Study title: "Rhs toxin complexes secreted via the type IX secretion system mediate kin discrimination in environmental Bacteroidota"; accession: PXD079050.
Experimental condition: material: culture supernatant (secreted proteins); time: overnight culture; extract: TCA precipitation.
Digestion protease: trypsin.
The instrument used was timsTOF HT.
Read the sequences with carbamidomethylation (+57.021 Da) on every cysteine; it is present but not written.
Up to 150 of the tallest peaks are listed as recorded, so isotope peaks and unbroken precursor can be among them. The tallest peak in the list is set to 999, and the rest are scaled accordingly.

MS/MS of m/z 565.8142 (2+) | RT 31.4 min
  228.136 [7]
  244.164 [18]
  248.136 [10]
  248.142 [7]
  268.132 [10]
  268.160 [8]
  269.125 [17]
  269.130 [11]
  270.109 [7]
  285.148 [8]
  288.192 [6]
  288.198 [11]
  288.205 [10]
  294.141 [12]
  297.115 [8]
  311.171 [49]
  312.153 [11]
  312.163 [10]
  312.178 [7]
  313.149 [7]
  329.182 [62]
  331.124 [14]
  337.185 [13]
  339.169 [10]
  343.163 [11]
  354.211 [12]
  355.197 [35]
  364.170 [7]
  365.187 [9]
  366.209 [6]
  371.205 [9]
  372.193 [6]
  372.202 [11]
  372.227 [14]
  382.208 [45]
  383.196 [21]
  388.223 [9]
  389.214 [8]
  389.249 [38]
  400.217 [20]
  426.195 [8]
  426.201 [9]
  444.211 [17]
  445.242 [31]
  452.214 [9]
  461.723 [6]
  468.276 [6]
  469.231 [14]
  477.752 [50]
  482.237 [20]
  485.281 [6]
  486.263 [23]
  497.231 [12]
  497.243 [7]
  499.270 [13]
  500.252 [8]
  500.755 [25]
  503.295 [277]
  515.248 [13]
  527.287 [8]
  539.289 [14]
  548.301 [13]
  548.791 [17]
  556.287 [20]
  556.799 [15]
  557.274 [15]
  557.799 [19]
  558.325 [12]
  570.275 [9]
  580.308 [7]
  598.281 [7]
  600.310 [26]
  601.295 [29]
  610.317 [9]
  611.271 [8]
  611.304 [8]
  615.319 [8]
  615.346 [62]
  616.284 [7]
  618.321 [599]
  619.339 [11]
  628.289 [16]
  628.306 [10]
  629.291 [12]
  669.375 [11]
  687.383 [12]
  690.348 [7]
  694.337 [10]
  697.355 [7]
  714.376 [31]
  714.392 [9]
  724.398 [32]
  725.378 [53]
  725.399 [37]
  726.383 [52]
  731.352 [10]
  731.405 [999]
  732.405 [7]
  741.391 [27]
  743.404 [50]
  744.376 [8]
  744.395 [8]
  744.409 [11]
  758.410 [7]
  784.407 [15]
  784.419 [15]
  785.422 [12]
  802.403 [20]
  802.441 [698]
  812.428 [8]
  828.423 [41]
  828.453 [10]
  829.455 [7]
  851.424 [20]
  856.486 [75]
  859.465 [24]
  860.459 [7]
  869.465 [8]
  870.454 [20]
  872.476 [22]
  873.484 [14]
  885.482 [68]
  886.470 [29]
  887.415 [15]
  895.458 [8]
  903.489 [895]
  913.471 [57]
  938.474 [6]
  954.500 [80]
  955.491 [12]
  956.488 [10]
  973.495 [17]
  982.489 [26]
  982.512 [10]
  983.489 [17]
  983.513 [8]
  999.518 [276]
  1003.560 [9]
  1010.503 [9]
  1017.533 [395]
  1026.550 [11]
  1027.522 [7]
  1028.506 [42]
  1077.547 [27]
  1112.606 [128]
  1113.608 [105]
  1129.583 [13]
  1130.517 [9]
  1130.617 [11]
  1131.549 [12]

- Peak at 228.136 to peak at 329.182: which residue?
  Delta = 101.046; match: threonine (T) (residue mass 101.048).

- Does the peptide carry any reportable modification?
  No, nothing to report.

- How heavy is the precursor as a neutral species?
  1129.614 Da, obtained as 2 × (m/z − 1.00728).

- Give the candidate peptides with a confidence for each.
  INTALDNTLR - very high

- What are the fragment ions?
  b2 (228.136) | y2 (288.205) | b3-18 (311.171) | b3-17 (312.153) | b3 (329.182) | int DNT (331.124) | int LDN (343.163) | y6(2+) (366.209) | y3-17 (372.227) | b4-18 (382.208) | b4-17 (383.196) | y3 (389.249) | b4 (400.217) | int LDNT (444.211) | y4-18 (485.281) | y4-17 (486.263) | y9-17(2+) (500.755) | y4 (503.295) | y5-18 (600.310) | y5-17 (601.295) | b6-18 (610.317) | b6-17 (611.304) | y5 (618.321) | y6-17 (714.376) | y6 (731.405) | y6+i (732.405) | y7 (802.441) | y8-18 (885.482) | y8-17 (886.470) | y8 (903.489) | y9-18 (999.518) | y9 (1017.533) | precursor (1130.617)

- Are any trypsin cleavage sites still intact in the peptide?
  Zero.

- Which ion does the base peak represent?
  The ion observed at m/z 731.405 is y6. It represents the last 6 residues (LDNTLR), charge 1+.

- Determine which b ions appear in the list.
  b2, b3 and b4.

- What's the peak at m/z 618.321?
  The peak at m/z 618.321 comes from y5, that is, the last 5 residues (DNTLR), charge 1+.